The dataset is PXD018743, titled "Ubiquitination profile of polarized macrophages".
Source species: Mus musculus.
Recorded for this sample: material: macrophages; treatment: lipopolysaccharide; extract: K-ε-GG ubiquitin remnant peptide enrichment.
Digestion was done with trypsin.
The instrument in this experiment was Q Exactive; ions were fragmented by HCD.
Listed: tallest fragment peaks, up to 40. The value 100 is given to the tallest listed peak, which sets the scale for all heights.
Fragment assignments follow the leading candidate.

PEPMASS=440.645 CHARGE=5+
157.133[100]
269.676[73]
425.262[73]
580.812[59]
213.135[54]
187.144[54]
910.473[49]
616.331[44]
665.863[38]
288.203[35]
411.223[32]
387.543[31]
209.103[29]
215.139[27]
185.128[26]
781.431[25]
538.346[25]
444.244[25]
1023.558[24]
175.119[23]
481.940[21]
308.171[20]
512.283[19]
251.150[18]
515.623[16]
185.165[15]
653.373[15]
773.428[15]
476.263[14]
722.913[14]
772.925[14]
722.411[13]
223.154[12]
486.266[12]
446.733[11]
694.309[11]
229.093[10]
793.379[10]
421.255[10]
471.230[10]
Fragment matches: a2 157.133, y1 175.119, b2 185.128, TL-28 internal 187.144, AH internal 209.103, y3^2 213.135, TL internal 215.139, HI-28 internal 223.154, NN internal 229.093, HI internal 251.150, y4^2 269.676, y2 288.203, VAH internal 308.171, y9^3 387.543, y10^3 411.223, LVAH internal 421.255, y3 425.262, y11^3 444.244, y7-18^2 446.733, NNK(+114.04) internal 471.230, b8-17^2 476.263, y12^3 481.940, y8^2 512.283, y13^3 515.623, y4 538.346, y9^2 580.812, y10^2 616.331, y5 653.373, y11^2 665.863, y12^2 722.411, y12^2 isotope 722.913, y13^2 772.925, y13^2 isotope 773.428, y6 781.431, y7 910.473, y8 1023.558
Ranking:
1. ALNNK(+114.04)TLVAHIEQDIHLR, probability 99%
Mods: a diglycine remnant of ubiquitin on K5; Molecular formula: C95H159N31O29; Calculated monoisotopic mass: 2198.1920 Da; Bond coverage: 14 of 17; Species: Mus musculus; Residues whose order the peaks leave open: A1-L2, N3-K5